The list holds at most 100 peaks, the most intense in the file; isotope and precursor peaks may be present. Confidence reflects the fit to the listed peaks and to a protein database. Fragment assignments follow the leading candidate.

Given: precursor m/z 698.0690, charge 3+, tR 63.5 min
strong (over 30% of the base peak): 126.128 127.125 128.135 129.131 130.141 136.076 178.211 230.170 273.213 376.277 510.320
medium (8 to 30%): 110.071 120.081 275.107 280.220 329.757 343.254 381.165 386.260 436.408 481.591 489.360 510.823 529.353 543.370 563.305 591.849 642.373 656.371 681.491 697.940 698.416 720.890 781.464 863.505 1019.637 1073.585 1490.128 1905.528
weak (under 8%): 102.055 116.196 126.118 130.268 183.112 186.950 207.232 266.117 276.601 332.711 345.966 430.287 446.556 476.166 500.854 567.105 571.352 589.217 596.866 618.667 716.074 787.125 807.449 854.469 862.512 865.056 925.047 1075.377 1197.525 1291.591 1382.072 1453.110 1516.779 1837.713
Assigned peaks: 376.277 [y1] | 489.360 [y2] | 781.464 [y4] | 1073.585 [y6] | 1019.637 [b5] | 510.320 [b5^2] | 591.849 [b6^2] | 656.371 [b7^2] | 720.890 [b8^2] | 102.055 [Imm-E] | 120.081 [Imm-F] | 136.076 [Imm-Y] | 230.170 [intact tag] | 126.118 [tag reporter] | 126.128 [tag reporter] | 127.125 [tag reporter] | 128.135 [tag reporter] | 129.131 [tag reporter] | 130.141 [tag reporter] | 510.823 [b5^2 isotope]
Suggested sequence: (+229.16)-K(+229.16)VFADYEEYIK(+229.16)
Confidence: 99%
Lower-ranked matches: nothing close
Monoisotopic mass: 2091.1861 Da
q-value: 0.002
Taxon: Mus musculus
Measured neutral mass: 2091.185 Da

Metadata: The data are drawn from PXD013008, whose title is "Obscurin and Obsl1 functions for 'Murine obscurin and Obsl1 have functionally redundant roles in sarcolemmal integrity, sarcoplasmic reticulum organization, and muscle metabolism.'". The biological source of the sample is Mus musculus. Proteins were subjected to digestion with trypsin. Fragmentation: HCD; instrument: LTQ Orbitrap Elite.